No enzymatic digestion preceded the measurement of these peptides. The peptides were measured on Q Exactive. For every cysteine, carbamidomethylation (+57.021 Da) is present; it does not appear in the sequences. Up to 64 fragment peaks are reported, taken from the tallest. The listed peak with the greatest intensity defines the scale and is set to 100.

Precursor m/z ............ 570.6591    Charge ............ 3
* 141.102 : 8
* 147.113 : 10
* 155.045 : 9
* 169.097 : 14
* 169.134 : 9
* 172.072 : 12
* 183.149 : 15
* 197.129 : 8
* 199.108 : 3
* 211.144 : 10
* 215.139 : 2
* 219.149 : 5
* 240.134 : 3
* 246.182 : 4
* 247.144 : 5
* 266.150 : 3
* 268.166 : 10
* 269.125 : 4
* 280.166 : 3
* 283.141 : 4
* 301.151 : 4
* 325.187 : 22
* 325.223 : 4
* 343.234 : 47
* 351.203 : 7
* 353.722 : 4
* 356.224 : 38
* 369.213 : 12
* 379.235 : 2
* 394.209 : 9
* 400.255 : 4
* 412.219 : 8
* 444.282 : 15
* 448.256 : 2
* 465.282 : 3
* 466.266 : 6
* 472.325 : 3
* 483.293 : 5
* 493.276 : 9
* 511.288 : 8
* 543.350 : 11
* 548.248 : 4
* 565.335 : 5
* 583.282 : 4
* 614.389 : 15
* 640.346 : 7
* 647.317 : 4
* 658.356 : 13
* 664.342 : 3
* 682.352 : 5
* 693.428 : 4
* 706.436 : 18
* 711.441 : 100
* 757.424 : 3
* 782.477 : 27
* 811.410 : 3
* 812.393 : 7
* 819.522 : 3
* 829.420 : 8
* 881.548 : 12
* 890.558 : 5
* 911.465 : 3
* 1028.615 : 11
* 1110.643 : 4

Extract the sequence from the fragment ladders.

Precursor at m/z 570.6591 and 3+, hence neutral mass 1708.955 Da.

y series, C-terminal residue first, counted from water plus a proton (19.018):
y1 147.113: +128.095 = K
y2 246.182: +99.069 = V
y3 343.234: +97.052 = P
y4 444.282: +101.048 = T
y5 543.350: +99.068 = V
y6 614.389: +71.039 = A
y7 711.441: +97.052 = P
y8 782.477: +71.036 = A
y9 881.548: +99.071 = V
y10 1028.615: +147.067 = F
Going from the last y ion to the whole peptide (MH+): 681.35 = an unassigned stretch

Starting from a proton (1.007), the b series reads from the N-terminus:
b2 172.072: +171.065 = possibly G + N
b3 269.125: +97.053 = P
b? 583.282: +314.157 = possibly K + W, or Q + W
b? 682.352: +99.070 = V
b? 829.420: +147.068 = F

Combined: [171.065 Da]P[314.157 Da]VFVAPAVTPVK. These steps give only the mass of each gap.

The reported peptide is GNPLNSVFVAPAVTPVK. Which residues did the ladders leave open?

GN accounts for the 171.065 gap (calc. 171.064).
LNS accounts for the 314.157 gap (calc. 314.159).
Its calculated mass is 1708.951 Da, and the precursor gives 1708.955.

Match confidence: confident, 99%
Fragment annotation: 711.441 y7, 343.234 y3, 356.224 y7(2+), 782.477 y8, 325.187 internal NPL, 444.282 y4, 614.389 y6, 183.149 internal PL-CO, 169.097 internal AP, 658.356 internal PLNSVF, 369.213 internal PAVT, 881.548 y9, 172.072 b2, 1028.615 y10, 543.350 y5, 268.166 internal VAP, 211.144 internal PL, 147.113 y1, 155.045 b2-NH3, 169.134 internal PV-CO, 141.102 internal AP-CO, 511.288 internal PLNSV, 197.129 internal PV, 829.420 b8, 412.219 internal PLNS, 812.393 b8-NH3, 466.266 internal PAVTP, 682.352 b7, 219.149 internal VF-CO, 247.144 internal VF, 565.335 internal PAVTPV, 325.223 y3-H2O, 693.428 y7-H2O, 301.151 internal NSV, 283.141 internal NSV-H2O, 583.282 b6, 246.182 y2, 269.125 b3, 664.342 b7-H2O, 911.465 b9-NH3, 199.108 internal TP, 811.410 b8-H2O, 240.134 internal APA